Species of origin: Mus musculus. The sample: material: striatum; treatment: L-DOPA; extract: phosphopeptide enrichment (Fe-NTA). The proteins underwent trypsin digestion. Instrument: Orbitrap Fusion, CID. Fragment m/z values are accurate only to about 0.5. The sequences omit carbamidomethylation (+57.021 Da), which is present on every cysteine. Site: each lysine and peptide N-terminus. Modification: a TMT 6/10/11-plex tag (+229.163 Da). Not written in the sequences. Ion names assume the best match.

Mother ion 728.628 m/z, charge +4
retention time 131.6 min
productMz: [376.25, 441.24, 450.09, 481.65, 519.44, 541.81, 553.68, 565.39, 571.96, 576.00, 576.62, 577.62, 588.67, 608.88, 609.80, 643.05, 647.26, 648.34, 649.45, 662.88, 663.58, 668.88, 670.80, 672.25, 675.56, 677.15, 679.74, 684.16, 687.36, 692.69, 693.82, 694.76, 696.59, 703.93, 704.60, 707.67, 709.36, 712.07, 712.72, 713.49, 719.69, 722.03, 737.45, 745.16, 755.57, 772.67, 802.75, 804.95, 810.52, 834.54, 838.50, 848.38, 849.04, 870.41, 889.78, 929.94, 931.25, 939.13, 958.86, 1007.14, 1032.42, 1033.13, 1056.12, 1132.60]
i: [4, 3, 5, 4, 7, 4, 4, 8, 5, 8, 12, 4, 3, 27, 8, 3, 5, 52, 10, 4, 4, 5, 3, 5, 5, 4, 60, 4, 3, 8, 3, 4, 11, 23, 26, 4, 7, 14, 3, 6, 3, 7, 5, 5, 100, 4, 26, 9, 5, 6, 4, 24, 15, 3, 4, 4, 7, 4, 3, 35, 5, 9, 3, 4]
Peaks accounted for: 712.07 y13 2+ | 755.57 y14 2+ +S | 804.95 y15 2+ +V | 848.38 y16 2+ +S | 1007.14 y19 2+ +PGY | 519.44 b3 +STT | 648.34 b4 +E | 802.75 b6 +PG | 608.88 b10 2+ | 704.60 precursor-H3PO4 4+ | 649.45 b4 iso1
Putative peptide: STTEPGPPGYSVSPPVPGRS(ph)PGLPIR (almost certain)
Mods: phosphorylation on S20
Formula: C124[13C]4H205N33[15N]O41P
Monoisotopic mass: 2910.4844 Da
Cleavages seen: 8 of 25
Source protein: Hepatic and glial cell adhesion molecule (Hepacam, Q640R3)
Protein positions: 333-358
Taxon: Mus musculus
Residues the ladder does not order: S1-T3, P5-G6, P8-Y10, P14-R26